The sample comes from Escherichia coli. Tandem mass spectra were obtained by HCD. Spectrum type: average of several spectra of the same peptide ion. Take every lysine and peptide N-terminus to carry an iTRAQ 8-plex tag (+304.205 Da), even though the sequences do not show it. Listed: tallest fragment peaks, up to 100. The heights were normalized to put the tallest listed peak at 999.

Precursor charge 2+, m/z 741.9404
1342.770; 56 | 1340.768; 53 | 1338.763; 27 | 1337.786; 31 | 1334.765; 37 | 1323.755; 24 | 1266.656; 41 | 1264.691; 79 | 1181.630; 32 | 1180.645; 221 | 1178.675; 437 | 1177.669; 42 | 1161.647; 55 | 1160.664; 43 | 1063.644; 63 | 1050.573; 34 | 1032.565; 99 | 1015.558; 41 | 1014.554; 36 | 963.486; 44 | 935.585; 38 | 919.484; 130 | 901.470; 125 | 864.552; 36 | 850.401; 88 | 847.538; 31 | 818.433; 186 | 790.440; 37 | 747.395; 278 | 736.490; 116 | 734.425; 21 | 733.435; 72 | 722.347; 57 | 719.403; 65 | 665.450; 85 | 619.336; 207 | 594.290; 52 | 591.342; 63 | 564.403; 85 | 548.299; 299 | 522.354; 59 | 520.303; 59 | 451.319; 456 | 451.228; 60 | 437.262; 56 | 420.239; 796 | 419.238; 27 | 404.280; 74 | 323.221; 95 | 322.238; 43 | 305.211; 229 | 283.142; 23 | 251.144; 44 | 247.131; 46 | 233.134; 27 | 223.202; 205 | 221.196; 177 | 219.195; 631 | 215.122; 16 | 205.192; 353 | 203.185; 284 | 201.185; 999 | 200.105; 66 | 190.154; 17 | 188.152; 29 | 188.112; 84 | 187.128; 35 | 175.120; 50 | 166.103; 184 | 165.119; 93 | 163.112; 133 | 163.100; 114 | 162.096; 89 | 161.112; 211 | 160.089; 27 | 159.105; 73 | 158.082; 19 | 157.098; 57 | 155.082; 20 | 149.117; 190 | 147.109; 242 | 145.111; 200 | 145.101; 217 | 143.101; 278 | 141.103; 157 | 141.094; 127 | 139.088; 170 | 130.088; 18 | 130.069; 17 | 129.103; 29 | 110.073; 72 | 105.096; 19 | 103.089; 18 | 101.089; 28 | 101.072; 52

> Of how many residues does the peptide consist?
8 residues.

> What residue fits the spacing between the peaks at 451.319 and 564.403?
Delta = 113.084; match: leucine or isoleucine (L/I) (residue mass 113.084).

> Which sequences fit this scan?
DQAQATLK
P(correct): 99%
Other possibilities: none found

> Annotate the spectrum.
[(420.239, "b1"), (451.319, "y1"), (548.299, "b2"), (747.395, "b4"), (305.211, "tag ion"), (619.336, "b3"), (818.433, "b5"), (919.484, "b6"), (901.470, "b6-H2O"), (736.490, "y4"), (1032.565, "b7"), (564.403, "y2"), (665.450, "y3"), (733.435, "precursor-NH3++"), (719.403, "a4"), (591.342, "a3"), (1063.644, "y7"), (520.303, "a2"), (101.072, "Q immonium"), (1015.558, "b7-H2O 13C"), (935.585, "y6"), (790.440, "a5"), (864.552, "y5"), (1014.554, "b7-H2O")]

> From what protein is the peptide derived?
UPF0194 membrane protein YbhG (ybhG, P75777), residues 156 to 163.

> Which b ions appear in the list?
b1, b2, b3, b4, b5, b6 and b7.

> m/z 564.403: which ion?
The m/z 564.403 peak is y2, meaning the last 2 residues (LK), charge 1+.

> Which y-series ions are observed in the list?
y1, y2, y3, y4, y5, y6 and y7.